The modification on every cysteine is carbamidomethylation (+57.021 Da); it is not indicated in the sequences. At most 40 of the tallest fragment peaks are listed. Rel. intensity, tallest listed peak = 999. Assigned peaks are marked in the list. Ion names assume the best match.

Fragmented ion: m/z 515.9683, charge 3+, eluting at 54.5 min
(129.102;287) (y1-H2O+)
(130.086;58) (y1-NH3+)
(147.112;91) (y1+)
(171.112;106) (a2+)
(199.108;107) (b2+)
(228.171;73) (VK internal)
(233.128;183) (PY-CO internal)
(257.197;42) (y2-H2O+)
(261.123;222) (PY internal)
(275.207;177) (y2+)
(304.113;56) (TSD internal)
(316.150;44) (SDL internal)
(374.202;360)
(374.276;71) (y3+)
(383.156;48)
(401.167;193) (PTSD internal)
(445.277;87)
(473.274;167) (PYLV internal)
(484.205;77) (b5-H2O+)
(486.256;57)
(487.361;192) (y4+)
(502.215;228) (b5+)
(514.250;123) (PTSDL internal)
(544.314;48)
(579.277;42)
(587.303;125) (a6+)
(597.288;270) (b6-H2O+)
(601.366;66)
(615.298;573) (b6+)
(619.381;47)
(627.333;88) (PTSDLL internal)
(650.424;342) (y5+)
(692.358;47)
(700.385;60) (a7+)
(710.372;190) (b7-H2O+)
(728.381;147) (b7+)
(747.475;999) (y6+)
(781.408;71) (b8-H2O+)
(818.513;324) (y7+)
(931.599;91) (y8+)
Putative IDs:
* TPTSDLLAPYLVKK (secure, 98%)
Modified residues: none
Molecular formula: C72H120N16O21
Calculated monoisotopic mass: 1544.8814 Da
Share of listed intensity explained: 88%
Protein: leucine--tRNA ligase (SMACR_08166, A0A8S8ZKG9)
Location: 472-485
Taxon: Sordaria macrospora
Order not fixed by the main ion series: T1-P2, T3-D5

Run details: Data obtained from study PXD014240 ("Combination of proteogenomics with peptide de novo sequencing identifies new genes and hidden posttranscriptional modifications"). The sample comes from Sordaria macrospora. Sample details: strain: R19027 (wild type); genotype: wild type; genome: PRJNA391581; material: mycelium; time: 7 days; medium: BMM liquid medium; method: trypsin digestion, pH 8. The peptides result from digestion with trypsin.